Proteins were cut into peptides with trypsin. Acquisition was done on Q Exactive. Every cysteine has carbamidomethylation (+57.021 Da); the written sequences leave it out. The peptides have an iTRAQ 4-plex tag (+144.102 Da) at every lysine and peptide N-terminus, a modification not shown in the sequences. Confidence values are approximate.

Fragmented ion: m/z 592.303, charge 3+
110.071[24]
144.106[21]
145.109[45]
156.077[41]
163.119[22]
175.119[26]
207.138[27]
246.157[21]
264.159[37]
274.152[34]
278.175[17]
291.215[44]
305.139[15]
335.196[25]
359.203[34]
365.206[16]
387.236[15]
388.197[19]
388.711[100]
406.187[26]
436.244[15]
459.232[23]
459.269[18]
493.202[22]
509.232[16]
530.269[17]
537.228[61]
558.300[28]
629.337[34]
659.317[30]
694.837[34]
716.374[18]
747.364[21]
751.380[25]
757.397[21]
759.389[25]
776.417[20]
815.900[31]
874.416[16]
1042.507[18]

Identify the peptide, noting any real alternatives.
ELAGGGSPADGGFRPSR
Confidence in the match: 0.99
Other candidates: n/a

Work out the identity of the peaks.
tag ion = 145.11 | y1 = 175.12 | a1 = 246.16 | b1 = 274.15 | y3 = 359.20 | b2 = 387.24 | y7 2+ = 388.71 | y10 2+ = 530.27 | b6 = 629.34 | y14 2+ = 659.32 | y15 2+ = 694.84 | b7 = 716.37 | y16 2+ = 751.38 | y7-NH3 = 759.39 | y7 = 776.42 | y8-NH3 = 874.42 | y10-NH3 = 1042.51

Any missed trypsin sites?
Zero missed sites.

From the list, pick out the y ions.
y1, y3, y7, y10, y14, y15 and y16.

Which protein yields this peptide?
NAD kinase 2, mitochondrial (Nadk2, Q8C5H8), residues 42 to 58.

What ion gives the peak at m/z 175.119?
The peak at m/z 175.119 belongs to y1, i.e. the last residue (R), charge 1+.